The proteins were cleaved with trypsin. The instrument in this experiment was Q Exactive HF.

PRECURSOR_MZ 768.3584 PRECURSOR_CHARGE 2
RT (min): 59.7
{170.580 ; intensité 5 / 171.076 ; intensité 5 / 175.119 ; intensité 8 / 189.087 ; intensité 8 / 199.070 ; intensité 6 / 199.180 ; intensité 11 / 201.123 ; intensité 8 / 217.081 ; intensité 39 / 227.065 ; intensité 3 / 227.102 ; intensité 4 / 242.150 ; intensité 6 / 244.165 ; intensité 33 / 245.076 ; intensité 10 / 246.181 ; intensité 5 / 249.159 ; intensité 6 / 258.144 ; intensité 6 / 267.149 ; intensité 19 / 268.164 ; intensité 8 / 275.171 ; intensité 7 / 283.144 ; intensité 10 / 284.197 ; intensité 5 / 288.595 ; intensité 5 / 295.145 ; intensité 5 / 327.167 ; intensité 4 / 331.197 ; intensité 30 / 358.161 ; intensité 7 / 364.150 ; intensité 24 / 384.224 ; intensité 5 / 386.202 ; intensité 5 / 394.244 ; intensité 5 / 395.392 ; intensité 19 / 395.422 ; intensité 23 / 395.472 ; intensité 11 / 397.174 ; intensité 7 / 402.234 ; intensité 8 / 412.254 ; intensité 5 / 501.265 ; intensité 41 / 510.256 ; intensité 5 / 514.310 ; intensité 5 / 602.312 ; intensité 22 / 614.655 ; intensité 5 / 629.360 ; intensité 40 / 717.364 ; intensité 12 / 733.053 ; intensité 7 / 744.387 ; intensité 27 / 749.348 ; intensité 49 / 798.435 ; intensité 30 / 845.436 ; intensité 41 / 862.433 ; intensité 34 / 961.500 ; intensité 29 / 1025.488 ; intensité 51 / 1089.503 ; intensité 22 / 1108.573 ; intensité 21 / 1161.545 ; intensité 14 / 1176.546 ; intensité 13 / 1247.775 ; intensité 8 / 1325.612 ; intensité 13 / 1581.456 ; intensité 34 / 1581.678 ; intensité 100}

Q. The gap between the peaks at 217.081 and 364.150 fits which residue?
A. Peak-to-peak difference 147.069; matches phenylalanine (F), residue mass 147.068.

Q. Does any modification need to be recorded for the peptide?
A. Yes. Modification list: oxidation on M7.

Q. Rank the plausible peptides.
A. TDFFYIM[+15.9949]TPEQK
Est. probability: 99%

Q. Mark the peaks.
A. 1025.488 (y8); 749.348 (y6); 501.265 (y4); 217.081 (b2); 862.433 (y7); 798.435 (y7-CH4SO); 961.500 (y8-CH4SO); 364.150 (b3); 602.312 (y5); 189.087 (a2); 275.171 (y2); 199.070 (b2-H2O); 258.144 (y2-NH3); 386.202 (y3-H2O)

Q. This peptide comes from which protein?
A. Nuclear movement protein related (A0A3Q0KLF0), residues 37 to 48.